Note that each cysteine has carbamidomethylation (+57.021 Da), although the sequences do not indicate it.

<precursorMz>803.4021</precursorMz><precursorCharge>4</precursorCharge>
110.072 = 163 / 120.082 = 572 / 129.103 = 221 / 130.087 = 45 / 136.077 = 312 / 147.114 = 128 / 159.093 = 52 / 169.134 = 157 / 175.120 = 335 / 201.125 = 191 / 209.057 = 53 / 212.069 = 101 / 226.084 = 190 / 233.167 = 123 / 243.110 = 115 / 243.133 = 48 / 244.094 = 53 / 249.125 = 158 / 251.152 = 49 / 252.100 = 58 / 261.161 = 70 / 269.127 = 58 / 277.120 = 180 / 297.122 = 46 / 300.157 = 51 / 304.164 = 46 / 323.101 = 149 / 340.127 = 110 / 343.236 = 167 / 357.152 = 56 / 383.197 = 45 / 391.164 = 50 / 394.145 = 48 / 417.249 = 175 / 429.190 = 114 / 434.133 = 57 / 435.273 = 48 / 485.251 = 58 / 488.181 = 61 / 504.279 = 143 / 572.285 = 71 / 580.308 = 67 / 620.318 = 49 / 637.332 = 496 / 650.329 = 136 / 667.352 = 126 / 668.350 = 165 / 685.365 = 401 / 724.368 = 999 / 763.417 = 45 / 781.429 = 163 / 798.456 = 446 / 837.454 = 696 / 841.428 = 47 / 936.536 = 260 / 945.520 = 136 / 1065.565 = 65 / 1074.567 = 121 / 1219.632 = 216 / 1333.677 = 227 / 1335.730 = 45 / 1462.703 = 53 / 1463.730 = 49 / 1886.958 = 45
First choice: KNNQSIIFENNQADLENATEVLSGYLER picked at isotope +1 (80%); else none of these (20%)
Fragment matches:
ion	m/z
y1	175.120
y2	304.164
y3	417.249
y4	580.308
y5	637.332
y6	724.368
y7	837.454
y8	936.536
y9	1065.565
b4	485.251
b4(2+)	243.133
b5	572.285
b6	685.365
b7	798.456
b8	945.520
b9	1074.567
y11-H2O	1219.632
y12-H2O	1333.677
y13-NH3	1463.730
b6-H2O	667.352
b6-NH3	668.350
b7-NH3	781.429
SI internal	201.125
EN-H2O internal	226.084
IF-CO internal	233.167
NQ internal	243.110
EN internal	244.094
FE-CO internal	249.125
IF internal	261.161
FE internal	277.120
ADL internal	300.157
NNQ internal	357.152
FEN internal	391.164
imm(F)	120.082
imm(Y)	136.077

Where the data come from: Sampled organism(s): Homo sapiens. The protease here was trypsin. How were the ions fragmented? By HCD.